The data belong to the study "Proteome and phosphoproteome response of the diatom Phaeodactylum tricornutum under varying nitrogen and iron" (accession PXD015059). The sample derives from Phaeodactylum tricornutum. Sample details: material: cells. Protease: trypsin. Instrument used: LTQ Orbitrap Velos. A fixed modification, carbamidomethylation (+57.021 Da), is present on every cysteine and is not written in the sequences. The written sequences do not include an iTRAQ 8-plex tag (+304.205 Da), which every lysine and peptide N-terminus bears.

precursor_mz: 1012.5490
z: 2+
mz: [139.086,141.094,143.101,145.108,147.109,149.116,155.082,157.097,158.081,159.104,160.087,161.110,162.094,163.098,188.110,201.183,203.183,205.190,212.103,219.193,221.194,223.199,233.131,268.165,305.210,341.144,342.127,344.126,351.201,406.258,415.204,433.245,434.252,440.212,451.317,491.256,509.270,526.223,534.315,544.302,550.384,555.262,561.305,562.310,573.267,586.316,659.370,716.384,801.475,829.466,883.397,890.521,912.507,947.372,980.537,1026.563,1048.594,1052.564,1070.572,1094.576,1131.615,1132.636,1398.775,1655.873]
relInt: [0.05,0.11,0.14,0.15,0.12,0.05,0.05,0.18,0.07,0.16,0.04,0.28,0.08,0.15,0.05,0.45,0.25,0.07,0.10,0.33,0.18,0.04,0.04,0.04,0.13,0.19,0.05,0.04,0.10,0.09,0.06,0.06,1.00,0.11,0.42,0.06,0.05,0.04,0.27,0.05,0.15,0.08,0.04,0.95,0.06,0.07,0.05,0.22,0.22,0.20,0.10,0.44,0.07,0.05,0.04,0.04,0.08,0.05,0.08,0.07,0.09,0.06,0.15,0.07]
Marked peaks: y(1) +K = 451.32, y(2) +V = 550.38, y(5) +PNE = 890.52, y(7) +GT = 1048.59, b(1) +E = 434.25, b(2) +Q = 562.31, b(3) +P = 659.37, b(4) +G = 716.38, b(5) +I = 829.47, y(11)-CH4SO = 1398.78, b(2)-H2O = 544.30, b(6)-CH4SO = 912.51, b(8)-CH4SO = 1070.57, a(1) = 406.26, a(2) = 534.32, a(5) = 801.48, internal PG = 155.08, internal PN = 212.10, internal PGI = 268.17, internal PNE = 341.14, internal PNEV = 440.21, internal PGIM(ox)GT = 573.27, whole tag = 305.21
Candidate peptides: {"EQPGIM(ox)GTPNEVK": "very strong"}
Calculated mass: 2023.0870 Da
Matched intensity: 55%
Bond coverage: 9 of 12
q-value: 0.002
Source protein: Uncharacterized protein (PTTT1_LOCUS7803, A0A8J9S126)
Neutral mass: 2023.083 Da